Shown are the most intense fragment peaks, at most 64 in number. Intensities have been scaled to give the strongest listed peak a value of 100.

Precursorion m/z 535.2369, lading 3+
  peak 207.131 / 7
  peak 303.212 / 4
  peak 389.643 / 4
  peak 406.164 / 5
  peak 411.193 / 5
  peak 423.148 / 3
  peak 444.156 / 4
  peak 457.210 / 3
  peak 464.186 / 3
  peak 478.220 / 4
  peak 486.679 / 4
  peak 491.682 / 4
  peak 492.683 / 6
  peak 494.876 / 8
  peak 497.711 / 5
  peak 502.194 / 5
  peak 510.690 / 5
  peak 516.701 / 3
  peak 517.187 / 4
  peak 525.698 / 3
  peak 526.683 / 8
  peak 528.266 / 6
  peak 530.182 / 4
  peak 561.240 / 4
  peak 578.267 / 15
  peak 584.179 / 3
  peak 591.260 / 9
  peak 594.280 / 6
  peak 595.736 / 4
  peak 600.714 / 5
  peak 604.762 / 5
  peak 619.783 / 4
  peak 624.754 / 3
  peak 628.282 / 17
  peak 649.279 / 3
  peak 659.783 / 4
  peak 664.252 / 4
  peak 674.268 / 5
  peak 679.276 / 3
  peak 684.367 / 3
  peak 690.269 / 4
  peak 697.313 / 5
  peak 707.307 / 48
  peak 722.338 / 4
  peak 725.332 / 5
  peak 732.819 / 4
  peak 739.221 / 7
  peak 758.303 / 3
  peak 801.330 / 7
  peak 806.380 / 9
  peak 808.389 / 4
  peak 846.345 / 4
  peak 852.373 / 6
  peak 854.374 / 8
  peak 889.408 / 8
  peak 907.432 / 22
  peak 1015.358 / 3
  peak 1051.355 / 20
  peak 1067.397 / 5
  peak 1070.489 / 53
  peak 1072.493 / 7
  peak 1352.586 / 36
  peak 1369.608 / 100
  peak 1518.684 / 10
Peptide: SFNGQYTVEC[+57.0215]DKR (0.99)
Modifications: carbamidomethylation on C10 | Chemical formula: C67H102N20O24S | Theoretical neutral mass: 1602.7097 Da | Cleavages seen: 9 of 12 | Source protein: Peptidase A1 domain-containing protein (PDIGIT_LOCUS8039, A0A9W4UGL7) | Location: 261-273 | Taxon: Periconia digitata
What each peak is: y2 303.212 | y4 578.267 | y5 707.307 | y6 806.380 | y7 907.432 | y8 1070.489 | y10(2+) 628.282 | y11 1369.608 | y11(3+) 457.210 | b4 406.164 | y4-17 561.240 | y7-18 889.408 | y9-17(2+) 591.260 | y10-17(2+) 619.783 | y11-17 1352.586 | b6-18 679.276

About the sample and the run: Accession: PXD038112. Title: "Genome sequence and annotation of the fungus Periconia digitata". The sample was sourced from Periconia digitata. Experimental condition: strain: Y3 (CNCM I-4278); material: mycelium. Digestion protease: trypsin. What were the spectra measured on? timsTOF Pro.